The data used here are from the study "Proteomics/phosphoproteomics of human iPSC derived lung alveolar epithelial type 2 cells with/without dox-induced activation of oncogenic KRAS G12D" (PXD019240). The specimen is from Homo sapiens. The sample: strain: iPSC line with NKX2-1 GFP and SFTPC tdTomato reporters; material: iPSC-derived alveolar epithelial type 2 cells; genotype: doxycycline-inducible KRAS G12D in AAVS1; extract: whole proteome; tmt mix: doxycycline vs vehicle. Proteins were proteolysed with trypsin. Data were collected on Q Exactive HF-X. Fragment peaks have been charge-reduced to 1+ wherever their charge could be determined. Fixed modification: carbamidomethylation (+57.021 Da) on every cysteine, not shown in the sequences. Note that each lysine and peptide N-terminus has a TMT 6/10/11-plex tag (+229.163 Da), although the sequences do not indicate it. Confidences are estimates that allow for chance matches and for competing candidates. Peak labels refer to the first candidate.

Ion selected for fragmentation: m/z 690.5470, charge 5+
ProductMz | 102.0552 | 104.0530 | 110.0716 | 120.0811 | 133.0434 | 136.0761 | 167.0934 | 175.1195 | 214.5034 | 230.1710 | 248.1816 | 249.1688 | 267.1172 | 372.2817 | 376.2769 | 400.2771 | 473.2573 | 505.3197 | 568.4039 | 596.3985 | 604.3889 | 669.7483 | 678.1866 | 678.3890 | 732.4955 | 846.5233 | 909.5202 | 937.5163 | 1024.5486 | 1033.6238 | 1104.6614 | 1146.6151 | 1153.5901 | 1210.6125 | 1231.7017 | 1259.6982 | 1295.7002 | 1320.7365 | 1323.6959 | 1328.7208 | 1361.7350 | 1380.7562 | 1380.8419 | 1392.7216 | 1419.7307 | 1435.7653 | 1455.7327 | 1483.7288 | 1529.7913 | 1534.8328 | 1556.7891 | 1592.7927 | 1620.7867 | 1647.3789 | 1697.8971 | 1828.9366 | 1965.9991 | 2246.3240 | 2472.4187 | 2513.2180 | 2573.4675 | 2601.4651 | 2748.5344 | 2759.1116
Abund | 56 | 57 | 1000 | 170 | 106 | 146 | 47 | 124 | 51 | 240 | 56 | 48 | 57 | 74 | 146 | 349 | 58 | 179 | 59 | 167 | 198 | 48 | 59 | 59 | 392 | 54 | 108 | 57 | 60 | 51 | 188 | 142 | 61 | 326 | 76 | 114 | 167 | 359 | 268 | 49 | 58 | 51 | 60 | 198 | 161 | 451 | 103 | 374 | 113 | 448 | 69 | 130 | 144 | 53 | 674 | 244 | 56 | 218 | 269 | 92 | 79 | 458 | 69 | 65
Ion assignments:
mz,ion
102.0552,imm(E)
104.0530,imm(M)
110.0716,imm(H)
133.0434,imm(C(cam))
136.0761,imm(Y)
175.1195,y1
230.1710,cleaved tag
372.2817,a2
400.2771,b2
568.4039,a4
596.3985,b4
732.4955,y4
909.5202,a7
937.5163,b7
1024.5486,b8
1033.6238,y7
1104.6614,y8
1146.6151,b10-CH4SO
1153.5901,b9
1210.6125,b10
1259.6982,b11-CH4SO
1295.7002,a11
1320.7365,y10
1323.6959,b11
1419.7307,b12-CH4SO
1435.7653,y11
1455.7327,a12
1483.7288,b12
1534.8328,y12
1556.7891,b13-CH4SO
1592.7927,a13
1620.7867,b13
1697.8971,y13
1828.9366,y14
1965.9991,y15
Putative peptide: GIPVM(ox)GHSEGICHMYVDSEASVDKVTR
Assignment confidence: 99%
Also possible: none found
Chemical formula: C141[13C]8H240N38[15N]2O47S3 | Precursor error: -0.1 ppm | Share of listed intensity explained: 71% | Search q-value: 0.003 | Protein's organism: Homo sapiens | Neutral mass: 3447.699 Da